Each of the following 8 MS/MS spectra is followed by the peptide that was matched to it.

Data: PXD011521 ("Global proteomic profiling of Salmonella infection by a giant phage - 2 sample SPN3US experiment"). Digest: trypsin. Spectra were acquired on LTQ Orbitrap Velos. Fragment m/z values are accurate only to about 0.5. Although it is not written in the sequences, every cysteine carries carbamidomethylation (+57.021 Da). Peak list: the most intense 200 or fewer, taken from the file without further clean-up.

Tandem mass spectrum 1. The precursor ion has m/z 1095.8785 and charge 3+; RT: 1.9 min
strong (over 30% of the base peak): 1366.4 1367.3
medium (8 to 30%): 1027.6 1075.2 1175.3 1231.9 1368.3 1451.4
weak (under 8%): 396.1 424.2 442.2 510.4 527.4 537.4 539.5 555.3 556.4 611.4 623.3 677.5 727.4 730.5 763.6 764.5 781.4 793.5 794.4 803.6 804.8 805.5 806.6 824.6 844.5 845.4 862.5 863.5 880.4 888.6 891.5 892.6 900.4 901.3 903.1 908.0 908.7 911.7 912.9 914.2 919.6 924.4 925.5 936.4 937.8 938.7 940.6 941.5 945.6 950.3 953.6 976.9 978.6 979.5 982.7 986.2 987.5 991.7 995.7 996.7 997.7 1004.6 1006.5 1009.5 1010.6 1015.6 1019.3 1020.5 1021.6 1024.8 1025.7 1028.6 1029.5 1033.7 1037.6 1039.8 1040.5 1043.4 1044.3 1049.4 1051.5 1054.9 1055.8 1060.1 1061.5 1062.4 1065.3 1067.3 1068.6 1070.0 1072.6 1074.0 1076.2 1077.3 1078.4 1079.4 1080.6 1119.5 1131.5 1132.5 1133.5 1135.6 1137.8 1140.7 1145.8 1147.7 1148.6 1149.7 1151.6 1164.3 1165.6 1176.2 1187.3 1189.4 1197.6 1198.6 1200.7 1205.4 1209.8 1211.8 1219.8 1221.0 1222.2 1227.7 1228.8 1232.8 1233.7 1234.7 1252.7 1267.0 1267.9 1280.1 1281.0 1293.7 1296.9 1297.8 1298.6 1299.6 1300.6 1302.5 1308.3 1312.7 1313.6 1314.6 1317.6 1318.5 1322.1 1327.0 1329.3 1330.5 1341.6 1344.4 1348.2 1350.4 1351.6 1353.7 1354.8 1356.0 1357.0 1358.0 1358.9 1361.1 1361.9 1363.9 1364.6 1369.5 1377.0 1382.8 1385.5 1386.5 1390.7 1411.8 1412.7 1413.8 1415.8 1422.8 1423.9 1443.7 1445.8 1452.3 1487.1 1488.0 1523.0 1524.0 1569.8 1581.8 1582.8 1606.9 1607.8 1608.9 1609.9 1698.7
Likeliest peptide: ELAAGLPTAISLASTDETFADDLQQLLHCGK (strong)
Peak annotations: 424.2 b5-H2O | 555.3 b6 | 556.4 b6 13C | 1075.2 y19 2+ | 1131.5 y20 2+ | 1175.3 y21 2+ | 1231.9 y22 2+ | 1366.4 y25 2+ | 1422.8 y26 2+ | 1451.4 y27 2+

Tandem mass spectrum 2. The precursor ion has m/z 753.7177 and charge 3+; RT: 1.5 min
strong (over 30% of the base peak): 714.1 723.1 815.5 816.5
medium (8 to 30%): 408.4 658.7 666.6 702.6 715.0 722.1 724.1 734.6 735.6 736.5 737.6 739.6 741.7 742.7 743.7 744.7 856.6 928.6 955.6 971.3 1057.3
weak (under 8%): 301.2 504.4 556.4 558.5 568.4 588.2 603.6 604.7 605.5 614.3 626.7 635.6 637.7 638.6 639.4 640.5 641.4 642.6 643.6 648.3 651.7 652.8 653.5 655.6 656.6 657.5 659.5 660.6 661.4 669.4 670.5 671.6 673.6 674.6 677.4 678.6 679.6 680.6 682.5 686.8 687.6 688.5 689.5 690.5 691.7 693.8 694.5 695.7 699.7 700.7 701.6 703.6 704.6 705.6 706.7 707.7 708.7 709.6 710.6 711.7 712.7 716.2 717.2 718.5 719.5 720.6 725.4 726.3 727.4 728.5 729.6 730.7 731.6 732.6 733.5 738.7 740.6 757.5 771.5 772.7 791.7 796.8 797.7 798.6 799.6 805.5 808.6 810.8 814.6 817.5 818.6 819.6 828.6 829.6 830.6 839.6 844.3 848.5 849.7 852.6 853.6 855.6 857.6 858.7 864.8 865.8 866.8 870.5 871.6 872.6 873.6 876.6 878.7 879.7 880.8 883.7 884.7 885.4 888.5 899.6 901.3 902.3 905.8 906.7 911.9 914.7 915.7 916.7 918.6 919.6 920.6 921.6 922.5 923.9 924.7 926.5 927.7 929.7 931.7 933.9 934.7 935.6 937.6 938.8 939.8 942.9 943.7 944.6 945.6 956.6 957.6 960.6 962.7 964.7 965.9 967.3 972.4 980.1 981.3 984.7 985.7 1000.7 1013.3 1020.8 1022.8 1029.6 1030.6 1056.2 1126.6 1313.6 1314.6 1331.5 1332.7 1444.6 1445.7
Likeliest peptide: NSVIDEVVVCDTIPLTDEIK (very strong)
Peak annotations: 408.4 y7 2+ | 504.4 y4 | 605.5 y5 | 666.6 b12 2+ | 702.6 y12 2+ | 714.1 b13-H2O 2+ | 718.5 y6 | 719.5 y6 13C | 723.1 b13 2+ | 757.5 b7 | 815.5 y7 | 816.5 y7 13C | 856.6 b8 | 857.6 b8 13C | 928.6 y8 | 929.7 y8 13C | 955.6 b9 | 971.3 y17-H2O 2+ | 1057.3 b19 2+

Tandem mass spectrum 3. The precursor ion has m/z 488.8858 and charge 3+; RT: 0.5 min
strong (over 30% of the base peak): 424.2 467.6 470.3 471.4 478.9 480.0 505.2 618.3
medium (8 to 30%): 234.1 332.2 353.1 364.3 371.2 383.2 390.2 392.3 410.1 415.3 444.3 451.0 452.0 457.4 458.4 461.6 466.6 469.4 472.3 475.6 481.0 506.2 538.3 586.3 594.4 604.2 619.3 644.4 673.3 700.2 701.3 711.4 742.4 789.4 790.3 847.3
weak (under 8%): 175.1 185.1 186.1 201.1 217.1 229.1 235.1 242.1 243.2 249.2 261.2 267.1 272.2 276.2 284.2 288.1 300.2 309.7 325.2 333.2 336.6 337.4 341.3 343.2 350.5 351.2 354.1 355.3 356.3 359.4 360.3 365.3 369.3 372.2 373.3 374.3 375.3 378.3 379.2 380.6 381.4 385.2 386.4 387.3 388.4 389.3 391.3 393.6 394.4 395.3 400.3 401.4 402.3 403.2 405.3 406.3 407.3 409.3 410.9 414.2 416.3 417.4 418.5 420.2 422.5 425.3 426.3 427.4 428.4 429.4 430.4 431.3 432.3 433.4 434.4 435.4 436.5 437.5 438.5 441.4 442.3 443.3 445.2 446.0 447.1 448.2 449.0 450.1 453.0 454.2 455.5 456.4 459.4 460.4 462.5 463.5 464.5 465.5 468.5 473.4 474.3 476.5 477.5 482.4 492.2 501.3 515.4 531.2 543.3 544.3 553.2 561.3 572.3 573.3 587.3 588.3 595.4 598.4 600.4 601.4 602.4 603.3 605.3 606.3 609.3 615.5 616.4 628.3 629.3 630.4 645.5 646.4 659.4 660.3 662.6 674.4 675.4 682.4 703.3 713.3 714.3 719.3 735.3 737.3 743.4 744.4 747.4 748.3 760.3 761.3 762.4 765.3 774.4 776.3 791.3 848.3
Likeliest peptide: FSHEAGAM[Oxidation]LDNTR (very strong)
Peak annotations: 383.2 y6 2+ | 390.2 y3 | 391.3 y3 13C | 415.3 b8-H2O 2+ | 424.2 b8 2+ | 505.2 y4 | 506.2 y4 13C | 538.3 b10 2+ or y10-H2O 2+ | 586.3 b11-H2O 2+ | 618.3 y5 | 619.3 y5 13C | 629.3 b6 | 700.2 b7 | 701.3 b7 13C | 847.3 b8 | 848.3 b8 13C

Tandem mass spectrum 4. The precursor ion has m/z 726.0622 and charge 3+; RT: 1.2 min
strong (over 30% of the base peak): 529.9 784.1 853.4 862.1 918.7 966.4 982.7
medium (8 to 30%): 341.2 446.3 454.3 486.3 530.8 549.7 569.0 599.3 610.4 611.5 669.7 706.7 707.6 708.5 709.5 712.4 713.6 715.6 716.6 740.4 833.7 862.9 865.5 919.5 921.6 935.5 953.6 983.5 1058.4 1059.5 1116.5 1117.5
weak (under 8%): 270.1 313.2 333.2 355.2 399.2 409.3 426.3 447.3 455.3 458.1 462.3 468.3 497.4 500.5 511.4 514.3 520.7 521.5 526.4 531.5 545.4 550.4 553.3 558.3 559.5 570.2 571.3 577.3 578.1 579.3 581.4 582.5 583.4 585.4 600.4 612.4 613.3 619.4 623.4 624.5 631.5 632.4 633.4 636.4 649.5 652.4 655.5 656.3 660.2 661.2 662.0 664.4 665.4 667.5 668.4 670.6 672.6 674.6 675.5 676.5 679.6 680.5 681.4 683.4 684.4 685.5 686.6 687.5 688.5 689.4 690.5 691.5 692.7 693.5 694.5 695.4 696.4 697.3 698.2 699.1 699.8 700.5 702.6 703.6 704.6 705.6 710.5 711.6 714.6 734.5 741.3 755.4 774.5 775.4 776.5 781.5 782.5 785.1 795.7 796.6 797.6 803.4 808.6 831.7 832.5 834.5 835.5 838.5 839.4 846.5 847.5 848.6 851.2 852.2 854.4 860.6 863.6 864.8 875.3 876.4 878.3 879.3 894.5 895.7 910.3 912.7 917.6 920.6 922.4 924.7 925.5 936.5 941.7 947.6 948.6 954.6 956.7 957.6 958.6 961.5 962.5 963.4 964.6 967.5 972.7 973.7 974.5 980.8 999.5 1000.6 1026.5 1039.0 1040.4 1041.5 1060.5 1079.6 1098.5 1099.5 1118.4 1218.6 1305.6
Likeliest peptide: VLGAIGVVETTHPVNMAALQR (very strong)
Peak annotations: 341.2 b4 | 454.3 b5 | 511.4 b6 | 558.3 y5 | 569.0 y10 2+ | 610.4 b7 | 669.7 y12 2+ | 689.4 y6 | 784.1 y14 2+ | 803.4 y7 | 833.7 y15 2+ | 838.5 b9 | 839.4 b9 13C | 862.1 y16 2+ | 918.7 y17 2+ | 921.6 b10-H2O | 982.7 y19 2+ | 999.5 y9

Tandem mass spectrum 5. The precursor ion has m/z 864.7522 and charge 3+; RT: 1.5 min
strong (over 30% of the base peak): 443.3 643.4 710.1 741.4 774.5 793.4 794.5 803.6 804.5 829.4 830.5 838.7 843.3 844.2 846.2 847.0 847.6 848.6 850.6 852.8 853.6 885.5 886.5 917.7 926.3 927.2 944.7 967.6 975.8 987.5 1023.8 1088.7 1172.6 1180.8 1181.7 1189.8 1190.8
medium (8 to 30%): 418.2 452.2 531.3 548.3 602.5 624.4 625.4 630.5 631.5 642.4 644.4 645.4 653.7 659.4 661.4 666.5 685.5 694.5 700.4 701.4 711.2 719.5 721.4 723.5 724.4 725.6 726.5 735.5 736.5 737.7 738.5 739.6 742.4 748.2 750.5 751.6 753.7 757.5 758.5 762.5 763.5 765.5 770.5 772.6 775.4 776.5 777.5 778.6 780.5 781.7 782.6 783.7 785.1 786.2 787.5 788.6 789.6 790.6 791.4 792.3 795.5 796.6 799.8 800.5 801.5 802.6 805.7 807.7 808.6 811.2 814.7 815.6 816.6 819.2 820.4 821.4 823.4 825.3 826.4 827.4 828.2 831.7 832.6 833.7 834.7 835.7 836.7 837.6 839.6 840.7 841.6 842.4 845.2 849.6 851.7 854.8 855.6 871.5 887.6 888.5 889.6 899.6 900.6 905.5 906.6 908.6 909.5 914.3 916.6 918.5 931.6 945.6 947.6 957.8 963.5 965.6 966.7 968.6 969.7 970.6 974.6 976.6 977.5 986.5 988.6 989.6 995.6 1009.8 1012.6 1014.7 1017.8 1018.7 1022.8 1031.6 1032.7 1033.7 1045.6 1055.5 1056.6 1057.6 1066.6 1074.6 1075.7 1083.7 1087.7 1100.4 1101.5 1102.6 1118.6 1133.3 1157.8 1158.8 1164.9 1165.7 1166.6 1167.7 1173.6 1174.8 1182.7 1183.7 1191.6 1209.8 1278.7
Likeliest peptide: TLNAEIVFVMSQGTDTPEQLNER (very strong)
Peak annotations: 418.2 y3 | 531.3 y4 | 630.5 y11 2+ | 642.4 b6 | 659.4 y5 | 741.4 b7 | 742.4 b7 13C | 803.6 y14 2+ | 852.8 y15 2+ | 885.5 y7 | 886.5 y7 13C | 888.5 b8 | 889.6 b8 13C | 926.3 y16 2+ | 967.6 b18 2+ | 975.8 y17 2+ | 986.5 y8 | 987.5 b9 | 988.6 b9 13C | 1101.5 y9 | 1102.6 y9 13C | 1118.6 b10 | 1189.8 y21 2+

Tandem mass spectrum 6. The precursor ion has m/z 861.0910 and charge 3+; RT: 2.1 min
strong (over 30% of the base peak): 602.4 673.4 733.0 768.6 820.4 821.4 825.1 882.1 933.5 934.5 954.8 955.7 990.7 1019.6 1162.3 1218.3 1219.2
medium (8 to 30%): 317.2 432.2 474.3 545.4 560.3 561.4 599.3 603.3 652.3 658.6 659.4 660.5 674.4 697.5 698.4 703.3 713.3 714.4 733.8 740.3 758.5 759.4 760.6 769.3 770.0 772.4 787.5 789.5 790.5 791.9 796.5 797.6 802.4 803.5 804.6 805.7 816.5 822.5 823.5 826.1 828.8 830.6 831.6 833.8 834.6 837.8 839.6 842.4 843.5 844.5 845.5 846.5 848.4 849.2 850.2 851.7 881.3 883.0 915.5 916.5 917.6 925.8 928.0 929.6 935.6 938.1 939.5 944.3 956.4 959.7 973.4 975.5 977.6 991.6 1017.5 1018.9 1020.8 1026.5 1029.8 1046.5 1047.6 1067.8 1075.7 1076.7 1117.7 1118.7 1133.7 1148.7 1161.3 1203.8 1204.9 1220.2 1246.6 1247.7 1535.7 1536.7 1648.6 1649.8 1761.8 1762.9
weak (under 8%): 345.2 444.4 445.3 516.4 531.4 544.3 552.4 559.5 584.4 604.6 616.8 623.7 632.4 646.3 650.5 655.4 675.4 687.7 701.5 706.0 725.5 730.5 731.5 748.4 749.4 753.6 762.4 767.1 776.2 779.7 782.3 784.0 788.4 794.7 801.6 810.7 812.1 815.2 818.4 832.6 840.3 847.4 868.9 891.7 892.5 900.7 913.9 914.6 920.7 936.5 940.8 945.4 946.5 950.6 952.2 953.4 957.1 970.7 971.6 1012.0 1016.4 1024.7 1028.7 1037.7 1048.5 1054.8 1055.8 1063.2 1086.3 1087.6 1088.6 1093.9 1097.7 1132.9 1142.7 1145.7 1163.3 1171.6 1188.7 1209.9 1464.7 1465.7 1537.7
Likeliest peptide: FPDPAANPYLCFAALLM[Oxidation]AGLDGIK (very strong)
Peak annotations: 317.2 y3 | 432.2 y4 | 545.4 y5 | 599.3 b6 | 602.4 y6 | 603.3 y6 13C | 655.4 y7-H2O | 673.4 y7 | 674.4 y7 13C | 697.5 b12 2+ | 713.3 b7 | 714.4 b7 13C | 733.0 b13 2+ | 748.4 y14 2+ | 768.6 b14 2+ | 802.4 y8-H2O | 820.4 y8 | 821.4 y8 13C | 825.1 b15 2+ | 915.5 y9-H2O | 916.5 y9-NH3 | 933.5 y9 | 934.5 y9 13C | 954.8 b17 2+ | 956.4 b9-NH3 | 973.4 b9 | 990.7 b18 2+ | 1046.5 y10 | 1047.6 y10 13C | 1063.2 y20 2+ | 1075.7 b20 2+ | 1117.7 y11 | 1188.7 y12 | 1218.3 b23 2+ | 1246.6 b11 | 1247.7 b11 13C | 1464.7 b13 | 1465.7 b13 13C | 1535.7 b14 | 1536.7 b14 13C | 1761.8 b16 | 1762.9 b16 13C

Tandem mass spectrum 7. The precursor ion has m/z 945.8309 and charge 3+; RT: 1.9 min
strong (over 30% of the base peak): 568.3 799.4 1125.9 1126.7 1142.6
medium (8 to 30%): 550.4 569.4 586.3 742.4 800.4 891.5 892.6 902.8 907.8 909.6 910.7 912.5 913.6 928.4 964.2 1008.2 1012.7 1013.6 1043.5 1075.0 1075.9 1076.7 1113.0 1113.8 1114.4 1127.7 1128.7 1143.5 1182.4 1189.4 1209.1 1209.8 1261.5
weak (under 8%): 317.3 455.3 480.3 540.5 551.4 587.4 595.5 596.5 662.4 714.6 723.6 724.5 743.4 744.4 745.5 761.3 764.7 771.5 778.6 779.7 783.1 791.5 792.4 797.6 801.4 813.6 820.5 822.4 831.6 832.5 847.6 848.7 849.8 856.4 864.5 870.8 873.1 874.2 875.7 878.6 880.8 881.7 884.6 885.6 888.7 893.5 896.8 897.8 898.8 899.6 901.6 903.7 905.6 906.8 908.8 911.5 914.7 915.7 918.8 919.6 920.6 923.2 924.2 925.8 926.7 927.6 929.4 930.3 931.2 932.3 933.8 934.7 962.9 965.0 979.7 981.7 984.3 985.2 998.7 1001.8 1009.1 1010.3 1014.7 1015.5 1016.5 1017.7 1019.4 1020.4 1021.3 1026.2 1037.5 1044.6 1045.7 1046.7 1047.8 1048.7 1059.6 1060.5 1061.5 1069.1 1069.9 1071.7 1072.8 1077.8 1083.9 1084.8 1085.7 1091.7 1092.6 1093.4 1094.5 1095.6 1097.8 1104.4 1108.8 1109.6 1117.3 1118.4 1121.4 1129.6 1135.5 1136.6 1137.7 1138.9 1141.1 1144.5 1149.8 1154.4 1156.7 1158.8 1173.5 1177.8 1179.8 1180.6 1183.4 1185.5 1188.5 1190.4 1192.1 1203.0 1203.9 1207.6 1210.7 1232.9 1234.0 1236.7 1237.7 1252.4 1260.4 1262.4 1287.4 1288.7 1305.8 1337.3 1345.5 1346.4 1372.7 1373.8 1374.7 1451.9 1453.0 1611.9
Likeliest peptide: AATAGTIPLIPGISTVSELMLGM[Oxidation]DYGLK (strong)
Peak annotations: 317.3 y3 | 480.3 y4 | 568.3 b7-H2O | 569.4 b7-H2O 13C | 586.3 b7 | 587.4 b7 13C | 742.4 y6 | 743.4 y6 13C | 799.4 y7 | 800.4 y7 13C | 891.5 b10-H2O | 892.6 b10-H2O 13C | 909.6 b10 | 912.5 y8 | 913.6 y8 13C | 964.2 y18 2+ | 1043.5 y9 | 1044.6 y9 13C | 1125.9 y21 2+ | 1156.7 y10 | 1182.4 y22 2+ | 1261.5 y24 2+ | 1372.7 y12

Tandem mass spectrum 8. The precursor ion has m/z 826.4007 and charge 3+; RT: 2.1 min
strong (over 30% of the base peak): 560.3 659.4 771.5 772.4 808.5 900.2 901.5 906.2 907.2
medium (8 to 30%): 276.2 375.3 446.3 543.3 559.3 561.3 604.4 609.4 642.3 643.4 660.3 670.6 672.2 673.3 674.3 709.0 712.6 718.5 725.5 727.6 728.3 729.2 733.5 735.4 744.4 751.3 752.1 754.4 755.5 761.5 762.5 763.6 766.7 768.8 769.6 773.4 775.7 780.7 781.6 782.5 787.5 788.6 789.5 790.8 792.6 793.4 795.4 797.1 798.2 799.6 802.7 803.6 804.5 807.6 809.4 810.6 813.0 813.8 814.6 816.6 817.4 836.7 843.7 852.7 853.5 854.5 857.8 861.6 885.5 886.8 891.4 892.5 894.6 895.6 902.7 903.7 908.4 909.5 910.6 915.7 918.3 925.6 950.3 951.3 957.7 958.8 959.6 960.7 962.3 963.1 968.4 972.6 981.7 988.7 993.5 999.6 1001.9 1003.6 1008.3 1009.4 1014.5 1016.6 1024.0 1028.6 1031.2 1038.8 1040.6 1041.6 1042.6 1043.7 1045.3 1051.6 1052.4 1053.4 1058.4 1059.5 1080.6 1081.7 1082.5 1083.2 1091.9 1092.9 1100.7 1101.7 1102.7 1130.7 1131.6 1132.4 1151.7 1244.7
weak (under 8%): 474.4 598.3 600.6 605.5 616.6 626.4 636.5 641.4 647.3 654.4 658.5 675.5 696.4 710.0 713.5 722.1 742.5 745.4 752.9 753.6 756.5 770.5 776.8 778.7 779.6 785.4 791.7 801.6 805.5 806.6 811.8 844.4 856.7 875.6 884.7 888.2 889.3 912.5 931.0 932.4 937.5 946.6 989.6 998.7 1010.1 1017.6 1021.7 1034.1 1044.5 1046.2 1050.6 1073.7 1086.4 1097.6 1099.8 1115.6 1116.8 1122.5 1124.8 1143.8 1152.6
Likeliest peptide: VDTGSVLVESAGETMNNIVDAVTR (strong)
Peak annotations: 276.2 y2 | 375.3 y3 | 446.3 y4 | 559.3 b6 | 672.2 b7 | 771.5 b8 | 900.2 b9 or b18-H2O 2+ | 909.5 b18 2+ | 1016.6 b20 2+ | 1081.7 y21 2+ | 1101.7 b22 2+ | 1244.7 b13